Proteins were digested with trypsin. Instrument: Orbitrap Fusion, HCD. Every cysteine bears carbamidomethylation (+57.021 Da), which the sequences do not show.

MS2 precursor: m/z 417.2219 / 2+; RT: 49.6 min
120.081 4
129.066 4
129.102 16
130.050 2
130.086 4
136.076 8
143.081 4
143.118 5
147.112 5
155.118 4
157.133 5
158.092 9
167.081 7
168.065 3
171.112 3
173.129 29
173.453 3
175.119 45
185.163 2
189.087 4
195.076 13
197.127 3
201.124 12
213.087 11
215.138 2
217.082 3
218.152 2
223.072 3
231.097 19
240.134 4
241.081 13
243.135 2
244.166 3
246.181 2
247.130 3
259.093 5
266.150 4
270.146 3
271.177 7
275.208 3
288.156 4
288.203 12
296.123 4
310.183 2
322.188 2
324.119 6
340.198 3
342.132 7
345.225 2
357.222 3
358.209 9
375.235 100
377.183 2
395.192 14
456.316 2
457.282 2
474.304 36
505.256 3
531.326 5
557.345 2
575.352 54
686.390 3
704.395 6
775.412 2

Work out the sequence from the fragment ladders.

The 2+ precursor at m/z 417.2219 corresponds to a neutral mass of 832.429 Da.

y series, C-terminal end first, starting from the mass of water plus a proton (19.018):
y1 175.119: +156.101 = R
y2 288.203: +113.084 = L/I
y3 375.235: +87.032 = S
y4 474.304: +99.069 = V
y5 575.352: +101.048 = T
y6 704.395: +129.043 = E
Taking the last y ion from MH+ leaves 129.04 = E

The spectrum matches EETVSLR, whose calculated mass is 832.429 Da. Note that the steps do not separate L from I.

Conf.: very high
Peak identities: y1-17 at 158.092, int(TV-28) at 173.129, y1 at 175.119, int(TV) at 201.124, a2 at 231.097, b2-18 at 241.081, b2 at 259.093, int(TVS-18) at 270.146, y2-17 at 271.177, int(TVS) at 288.156, y2 at 288.203, b3-18 at 342.132, y3-18 at 357.222, y3-17 at 358.209, y3 at 375.235, y4-17 at 457.282, y4 at 474.304, y5-18 at 557.345, y5 at 575.352, y6-18 at 686.390, y6 at 704.395